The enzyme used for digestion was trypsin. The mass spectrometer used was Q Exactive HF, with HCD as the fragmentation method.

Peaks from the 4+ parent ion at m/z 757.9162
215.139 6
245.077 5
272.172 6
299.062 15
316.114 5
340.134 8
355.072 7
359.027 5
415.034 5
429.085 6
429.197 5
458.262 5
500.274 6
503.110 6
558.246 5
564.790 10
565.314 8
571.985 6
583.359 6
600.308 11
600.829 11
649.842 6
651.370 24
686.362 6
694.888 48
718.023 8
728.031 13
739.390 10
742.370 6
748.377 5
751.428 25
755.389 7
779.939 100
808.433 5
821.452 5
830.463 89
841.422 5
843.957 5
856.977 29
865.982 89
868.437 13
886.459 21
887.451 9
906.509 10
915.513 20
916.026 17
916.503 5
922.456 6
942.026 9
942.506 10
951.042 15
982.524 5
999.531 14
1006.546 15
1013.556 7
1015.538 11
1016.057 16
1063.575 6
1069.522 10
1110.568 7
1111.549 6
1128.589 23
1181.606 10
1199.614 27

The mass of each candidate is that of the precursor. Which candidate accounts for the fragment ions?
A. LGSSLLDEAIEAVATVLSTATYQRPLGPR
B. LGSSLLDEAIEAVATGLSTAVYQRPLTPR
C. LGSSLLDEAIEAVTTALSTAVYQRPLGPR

Which one? B, LGSSLLDEAIEAVATGLSTAVYQRPLTPR. The matched b and y ions number 13 for A, 17 for B and 11 for C.

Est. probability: 99%
Labelled peaks: [(272.172, "y2+"), (583.359, "y5+"), (651.370, "y11++"), (694.888, "y12++"), (751.428, "y13++"), (779.939, "y14++"), (830.463, "y15++"), (865.982, "y16++"), (915.513, "y17++"), (951.042, "y18++"), (1015.538, "y19++"), (458.262, "b5+"), (686.362, "b7+"), (886.459, "b9+"), (999.531, "b10+"), (1128.589, "b11+"), (1199.614, "b12+"), (1013.556, "y8-NH3+"), (821.452, "y15-H2O++"), (856.977, "y16-H2O++"), (906.509, "y17-H2O++"), (942.026, "y18-H2O++"), (942.506, "y18-NH3++"), (1006.546, "y19-H2O++"), (1063.575, "y20-NH3++"), (868.437, "b9-H2O+"), (1110.568, "b11-H2O+"), (1181.606, "b12-H2O+"), (215.139, "LT internal"), (245.077, "DE internal"), (316.114, "DEA internal"), (429.197, "LDEA internal")]